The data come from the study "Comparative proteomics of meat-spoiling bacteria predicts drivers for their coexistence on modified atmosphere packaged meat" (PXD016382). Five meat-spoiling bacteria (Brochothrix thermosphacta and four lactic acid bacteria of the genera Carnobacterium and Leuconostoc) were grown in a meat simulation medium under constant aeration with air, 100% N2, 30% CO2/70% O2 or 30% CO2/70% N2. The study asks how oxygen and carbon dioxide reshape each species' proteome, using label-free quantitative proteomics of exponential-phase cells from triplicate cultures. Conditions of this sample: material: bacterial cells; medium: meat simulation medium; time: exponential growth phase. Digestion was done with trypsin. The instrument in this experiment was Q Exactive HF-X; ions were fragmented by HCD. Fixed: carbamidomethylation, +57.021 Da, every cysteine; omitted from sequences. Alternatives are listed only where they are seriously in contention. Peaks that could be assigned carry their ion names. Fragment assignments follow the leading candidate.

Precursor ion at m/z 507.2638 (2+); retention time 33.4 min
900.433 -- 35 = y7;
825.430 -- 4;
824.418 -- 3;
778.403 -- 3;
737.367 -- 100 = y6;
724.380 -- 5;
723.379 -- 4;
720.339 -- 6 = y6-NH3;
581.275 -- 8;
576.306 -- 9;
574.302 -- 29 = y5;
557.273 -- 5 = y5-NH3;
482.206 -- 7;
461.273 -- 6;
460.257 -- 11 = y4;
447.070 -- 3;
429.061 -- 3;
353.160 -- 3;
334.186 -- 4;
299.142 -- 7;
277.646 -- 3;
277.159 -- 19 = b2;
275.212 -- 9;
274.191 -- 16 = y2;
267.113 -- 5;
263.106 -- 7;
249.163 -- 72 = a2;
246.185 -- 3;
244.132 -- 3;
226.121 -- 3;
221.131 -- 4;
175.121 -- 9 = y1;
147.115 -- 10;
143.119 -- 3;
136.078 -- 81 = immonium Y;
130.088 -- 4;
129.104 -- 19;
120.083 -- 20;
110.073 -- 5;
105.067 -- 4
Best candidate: IYYNGEVR - secure
Modified residues: none
Molecular formula: C46H68N12O14
Calculated mass: 1012.4978 Da
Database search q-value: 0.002
From protein: P-type Ca(2+) transporter (RAK27_10050, A0AAW9K9P9)
Location: 347-354
Observed mass: 1012.513 Da